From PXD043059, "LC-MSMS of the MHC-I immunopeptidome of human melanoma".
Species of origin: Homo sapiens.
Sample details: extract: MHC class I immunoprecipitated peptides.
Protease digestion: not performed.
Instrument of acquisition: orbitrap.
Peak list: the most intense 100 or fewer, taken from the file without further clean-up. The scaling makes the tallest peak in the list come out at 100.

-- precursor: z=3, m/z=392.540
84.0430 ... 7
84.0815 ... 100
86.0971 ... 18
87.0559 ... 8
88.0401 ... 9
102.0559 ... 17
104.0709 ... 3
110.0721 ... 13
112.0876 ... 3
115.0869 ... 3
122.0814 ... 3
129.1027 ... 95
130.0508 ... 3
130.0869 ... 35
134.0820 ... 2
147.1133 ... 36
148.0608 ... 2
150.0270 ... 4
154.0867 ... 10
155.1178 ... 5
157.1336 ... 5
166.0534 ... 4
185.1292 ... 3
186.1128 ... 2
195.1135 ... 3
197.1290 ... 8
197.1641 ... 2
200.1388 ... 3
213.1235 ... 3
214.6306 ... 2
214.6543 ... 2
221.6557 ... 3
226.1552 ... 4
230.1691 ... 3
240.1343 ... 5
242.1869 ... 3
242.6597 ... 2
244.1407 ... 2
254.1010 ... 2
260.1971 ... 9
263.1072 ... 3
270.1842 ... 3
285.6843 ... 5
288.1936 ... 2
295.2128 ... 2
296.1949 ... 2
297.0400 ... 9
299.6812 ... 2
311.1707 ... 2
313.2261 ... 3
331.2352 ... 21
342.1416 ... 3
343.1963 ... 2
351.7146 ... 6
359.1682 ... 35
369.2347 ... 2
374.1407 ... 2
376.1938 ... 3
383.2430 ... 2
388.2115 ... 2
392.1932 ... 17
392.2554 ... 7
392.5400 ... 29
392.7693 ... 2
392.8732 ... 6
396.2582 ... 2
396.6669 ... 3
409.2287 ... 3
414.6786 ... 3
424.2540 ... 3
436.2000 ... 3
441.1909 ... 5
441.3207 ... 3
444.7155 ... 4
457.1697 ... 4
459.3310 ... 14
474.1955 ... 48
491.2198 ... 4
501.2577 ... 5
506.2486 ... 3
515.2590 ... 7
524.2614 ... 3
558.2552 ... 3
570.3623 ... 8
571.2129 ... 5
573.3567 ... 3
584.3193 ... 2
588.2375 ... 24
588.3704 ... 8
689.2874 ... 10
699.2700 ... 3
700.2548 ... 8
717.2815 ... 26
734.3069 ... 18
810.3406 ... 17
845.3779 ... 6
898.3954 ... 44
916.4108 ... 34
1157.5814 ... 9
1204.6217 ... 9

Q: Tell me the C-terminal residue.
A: K, lysine.

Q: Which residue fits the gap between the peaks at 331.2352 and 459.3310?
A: Difference 128.0958, in line with lysine (K) (residue mass 128.0950).

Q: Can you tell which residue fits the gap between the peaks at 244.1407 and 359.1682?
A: The residue matching the gap of 115.0275 is aspartate (D), residue mass 115.0269.

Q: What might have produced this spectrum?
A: RSDDNEKALK (confidence 99%)

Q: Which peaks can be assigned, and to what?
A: imm(K-NH3) 84.0815, imm(L/I) 86.0971, imm(N) 87.0559, imm(D) 88.0401, imm(E) 102.0559, imm(R-NH3) 112.0876, y1-H2O 129.1027, y1-NH3 130.0869, y1 147.1133, internal AL-CO 157.1336, internal AL 185.1292, internal KA 200.1388, y4-NH3++ 221.6557, y4++ 230.1691, y2-H2O 242.1869, b2 244.1407, y2 260.1971, y5-H2O++ 285.6843, y3-H2O 313.2261, y3 331.2352, b3-NH3 342.1416, y6-NH3++ 343.1963, y6++ 351.7146, b3 359.1682, precursor+++ 392.5400, precursor+++ iso1 392.8732, y7++ 409.2287, b7-NH3++ 414.6786, y4-H2O 441.3207, b4-NH3 457.1697, y4 459.3310, b4 474.1955, b9-H2O++ 506.2486, b9++ 515.2590, y5-H2O 570.3623, b5-NH3 571.2129, b5 588.2375, y5 588.3704, a6 689.2874, b6-H2O 699.2700, b6-NH3 700.2548, b6 717.2815, b7 845.3779, b8-H2O 898.3954, b8 916.4108

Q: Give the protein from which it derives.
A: Adenylate kinase 2, mitochondrial (AK2, P54819), residues 175 to 184.